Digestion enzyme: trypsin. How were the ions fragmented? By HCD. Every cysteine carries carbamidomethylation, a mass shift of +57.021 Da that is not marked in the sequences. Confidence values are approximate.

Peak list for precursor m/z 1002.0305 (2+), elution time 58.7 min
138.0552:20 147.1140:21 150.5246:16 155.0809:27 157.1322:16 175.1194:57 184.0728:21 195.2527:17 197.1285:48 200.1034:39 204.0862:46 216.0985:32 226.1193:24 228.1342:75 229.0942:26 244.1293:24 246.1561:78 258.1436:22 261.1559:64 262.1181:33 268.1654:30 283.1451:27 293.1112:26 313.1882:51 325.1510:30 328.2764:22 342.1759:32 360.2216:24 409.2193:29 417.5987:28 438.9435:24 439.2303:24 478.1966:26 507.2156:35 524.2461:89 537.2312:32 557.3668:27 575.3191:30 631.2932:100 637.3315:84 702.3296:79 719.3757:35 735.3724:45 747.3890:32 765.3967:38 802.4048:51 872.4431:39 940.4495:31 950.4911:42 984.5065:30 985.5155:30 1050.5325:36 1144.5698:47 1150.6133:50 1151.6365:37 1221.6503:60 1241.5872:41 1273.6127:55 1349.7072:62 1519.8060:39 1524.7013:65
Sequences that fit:
- QALNNLQATVNAYELVNK (confidence 99%)
Calculated monoisotopic mass: 2002.0484 Da
Precursor mass error: -1.0 ppm
Matched intensity: 30%
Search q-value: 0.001
Precursor neutral mass: 2002.046 Da
Order not fixed by the main ion series: Q1-A2, N4-L6, T9-V10, N11-L15
Peak identities:
- y1, 147.11
- y2, 261.16
- y3, 360.22
- y8, 950.49
- y10, 1150.61
- y11, 1221.65
- y12, 1349.71
- b2, 200.10
- b3, 313.19
- y2-NH3, 244.13
- b4-H2O, 409.22
- b5-NH3, 524.25
- b6-NH3, 637.33
- b7-NH3, 765.40
- internal-LNN, 342.18
- internal-NAYE, 478.20